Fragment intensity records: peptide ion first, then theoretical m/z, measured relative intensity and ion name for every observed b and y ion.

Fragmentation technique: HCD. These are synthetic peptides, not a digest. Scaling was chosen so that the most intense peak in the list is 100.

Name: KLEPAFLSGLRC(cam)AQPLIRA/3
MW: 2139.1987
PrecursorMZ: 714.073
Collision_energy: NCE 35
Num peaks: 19
242.186 9 b2
246.156 2 y2
359.240 1 y3
371.229 18 b3
569.377 7 y5
627.859 3 y11^2
671.375 9 y12^2
686.387 1 b6
697.436 1 y6
727.917 9 y13^2
768.473 2 y7
786.422 1 b14^2
801.451 9 y14^2
836.969 8 y15^2
885.496 100 y16^2
886.503 47 b8
928.503 2 y8
950.017 35 y17^2
1006.559 23 y18^2

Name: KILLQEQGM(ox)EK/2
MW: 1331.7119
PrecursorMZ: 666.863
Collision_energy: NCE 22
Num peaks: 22
147.113 18 y1
242.186 48 b2
276.155 14 y2
355.270 44 b3
423.191 4 y3
468.354 39 b4
480.212 23 y4
489.732 8 y8^2
546.274 11 y9^2
593.810 6 b10^2
596.413 21 b5
602.816 41 y10^2
608.271 35 y5
725.456 17 b6
737.313 41 y6
853.514 14 b7
865.372 58 y7
978.456 51 y8
1057.571 8 b9
1091.540 100 y9
1186.614 13 b10
1204.624 41 y10

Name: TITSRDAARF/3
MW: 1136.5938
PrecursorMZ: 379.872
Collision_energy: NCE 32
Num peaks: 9
166.086 8 y1
215.139 6 b2
368.198 2 y6^2
393.224 2 y3
411.714 9 y7^2
462.238 100 y8^2
464.262 9 y4
518.780 15 y9^2
579.289 9 y5

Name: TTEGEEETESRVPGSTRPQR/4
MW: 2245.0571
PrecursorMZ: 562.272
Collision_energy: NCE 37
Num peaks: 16
203.103 27 b2
400.230 5 y3
414.234 12 y11^3
449.746 9 y8^2
490.931 15 y13^3
499.281 6 y9^2
533.945 16 y14^3
576.959 25 y15^3
619.973 13 y16^3
620.847 8 y11^2
638.980 100 y17^3
681.995 85 y18^3
715.677 11 y19^3
735.892 3 y13^2
864.935 4 y15^2
957.967 3 y17^2

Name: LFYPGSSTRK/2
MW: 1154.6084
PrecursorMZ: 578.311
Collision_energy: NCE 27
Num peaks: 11
147.113 1 y1
261.160 50 b2
366.704 36 y7^2
424.223 10 b3
448.235 58 y8^2
491.294 1 y4
521.769 5 y9^2
635.347 7 y6
732.400 100 y7
895.463 21 y8
1042.532 2 y9

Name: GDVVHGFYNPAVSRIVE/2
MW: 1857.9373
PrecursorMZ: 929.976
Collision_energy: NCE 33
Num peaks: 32
148.060 2 y1
173.056 2 b2
247.129 2 y2
272.124 60 b3
371.193 10 b4
508.251 42 b5
516.314 4 y4
543.754 2 b10^2
565.273 30 b6
579.272 2 b11^2
603.346 18 y5
702.414 6 y6
712.341 17 b7
744.883 65 y13^2
750.373 8 b14^2
773.452 5 y7
794.418 6 y14^2
806.915 6 b15^2
843.952 4 y15^2
856.449 5 b16^2
870.504 64 y8
875.405 6 b8
984.547 32 y9
989.448 10 b9
1086.500 2 b10
1147.611 37 y10
1157.537 3 b11
1256.606 3 b12
1294.679 26 y11
1351.700 100 y12
1488.759 32 y13
1587.828 3 y14

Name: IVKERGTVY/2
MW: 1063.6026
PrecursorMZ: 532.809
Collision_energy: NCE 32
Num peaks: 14
182.081 18 y1
213.160 12 b2
281.150 3 y2
392.737 2 b7^2
426.732 26 y7^2
442.272 5 b8^2
476.267 17 y8^2
595.320 6 y5
626.398 2 b5
724.362 23 y6
784.468 6 b7
852.457 100 y7
883.536 8 b8
951.526 25 y8

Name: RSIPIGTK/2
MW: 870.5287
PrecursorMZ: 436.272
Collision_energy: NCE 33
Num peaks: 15
147.113 73 y1
227.642 19 b4^2
244.140 6 b2
248.160 31 y2
305.182 46 y3
312.695 4 b6^2
357.224 94 b3
418.266 15 y4
454.277 10 b4
515.319 25 y5
567.361 54 b5
624.383 100 b6
628.403 2 y6
715.435 4 y7
725.430 29 b7

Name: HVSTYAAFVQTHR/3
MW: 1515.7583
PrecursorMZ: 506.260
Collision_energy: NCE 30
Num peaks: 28
156.593 2 y2^2
175.119 15 y1
207.116 4 y3^2
237.135 24 b2
271.146 5 y4^2
312.178 10 y2
320.680 14 y5^2
330.161 12 b6^2
365.680 10 b7^2
394.214 19 y6^2
413.226 41 y3
425.214 14 b4
429.733 6 y7^2
439.214 5 b8^2
465.251 5 y8^2
541.284 100 y4
588.278 25 b5
597.307 3 y10^2
640.353 72 y5
640.823 12 y11^2
659.315 40 b6
690.357 3 y12^2
730.352 69 b7
787.421 43 y6
858.458 22 y7
877.420 30 b8
929.495 10 y8
976.489 2 b9

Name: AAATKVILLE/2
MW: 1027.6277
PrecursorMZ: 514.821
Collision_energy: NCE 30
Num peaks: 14
143.081 36 b2
148.060 84 y1
214.119 10 b3
261.145 57 y2
315.166 7 b4
374.229 4 y3
384.753 5 b8^2
443.261 6 b5
542.330 16 b6
655.414 46 b7
768.498 100 b8
815.524 12 y7
881.582 18 b9
886.561 20 y8

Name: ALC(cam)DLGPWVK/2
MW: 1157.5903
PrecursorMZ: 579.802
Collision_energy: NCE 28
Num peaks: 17
147.113 18 y1
185.128 41 b2
246.181 9 y2
345.159 17 b3
432.261 2 y3
460.186 17 b4
487.742 85 y8^2
529.313 22 y4
544.284 15 y9^2
573.270 5 b5
586.335 67 y5
630.292 3 b6
699.419 33 y6
814.446 53 y7
913.424 1 b8
974.476 100 y8
1012.492 2 b9

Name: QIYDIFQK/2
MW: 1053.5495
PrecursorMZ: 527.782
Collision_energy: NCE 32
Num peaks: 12
147.113 23 y1
242.150 11 b2
275.171 25 y2
405.213 5 b3
407.211 7 y6^2
422.240 60 y3
520.240 3 b4
535.324 47 y4
633.324 8 b5
650.351 70 y5
813.414 100 y6
926.498 6 y7

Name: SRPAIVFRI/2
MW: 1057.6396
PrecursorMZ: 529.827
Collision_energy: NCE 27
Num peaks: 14
132.102 7 y1
244.140 44 b2
288.203 3 y2
408.261 25 y7^2
435.271 4 y3
464.280 26 b8^2
486.311 3 y8^2
525.314 8 b5
534.340 7 y4
624.383 14 b6
647.424 4 y5
718.461 4 y6
771.451 10 b7
815.514 100 y7

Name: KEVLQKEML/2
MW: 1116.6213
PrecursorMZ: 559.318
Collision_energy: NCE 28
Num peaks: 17
132.102 20 y1
258.145 9 b2
263.142 27 y2
357.213 22 b3
392.185 4 y3
428.250 25 b7^2
470.297 13 b4
493.771 100 b8^2
520.280 23 y4
598.356 27 b5
648.339 18 y5
726.451 15 b6
761.423 22 y6
855.493 26 b7
860.491 40 y7
986.534 7 b8
989.534 27 y8